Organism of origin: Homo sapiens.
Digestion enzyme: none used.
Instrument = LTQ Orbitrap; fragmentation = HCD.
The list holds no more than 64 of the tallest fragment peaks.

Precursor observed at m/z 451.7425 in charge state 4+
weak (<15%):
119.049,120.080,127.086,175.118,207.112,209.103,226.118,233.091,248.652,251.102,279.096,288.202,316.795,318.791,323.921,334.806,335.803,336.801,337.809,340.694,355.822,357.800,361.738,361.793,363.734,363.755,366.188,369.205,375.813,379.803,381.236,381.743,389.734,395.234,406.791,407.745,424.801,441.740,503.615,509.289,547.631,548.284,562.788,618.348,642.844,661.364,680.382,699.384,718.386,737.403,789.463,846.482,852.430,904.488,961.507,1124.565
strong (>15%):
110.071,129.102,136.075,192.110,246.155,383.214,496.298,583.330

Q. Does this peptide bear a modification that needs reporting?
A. None.

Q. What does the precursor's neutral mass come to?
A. With 1.00728 as the proton mass, (m/z − 1.00728) × 4 = 1802.941 Da.

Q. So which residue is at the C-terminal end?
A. That is arginine (R).

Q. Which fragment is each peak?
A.
- 175.118: y1
- 246.155: y2
- 383.214: y3
- 192.110: y3++
- 496.298: y4
- 248.652: y4++
- 583.330: y5
- 680.382: y6
- 340.694: y6++
- 737.403: y7
- 369.205: y7++
- 852.430: y8
- 642.844: y11++
- 699.384: y12++
- 509.289: y13+++
- 547.631: y14+++
- 279.096: b2
- 789.463: b6
- 395.234: b6++
- 1124.565: b9
- 562.788: b9++
- 366.188: y3-NH3
- 251.102: a2
- 209.103: internal-HA
- 548.284: internal-RIYD
- 110.071: imm(H)
- 136.075: imm(Y)

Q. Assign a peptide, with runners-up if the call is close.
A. YDKLRIYDGPSIHAR
Match probability: 0.99

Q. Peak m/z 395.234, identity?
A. For m/z 395.234, the assignment is b6++: the first 6 residues (YDKLRI), charge 2+.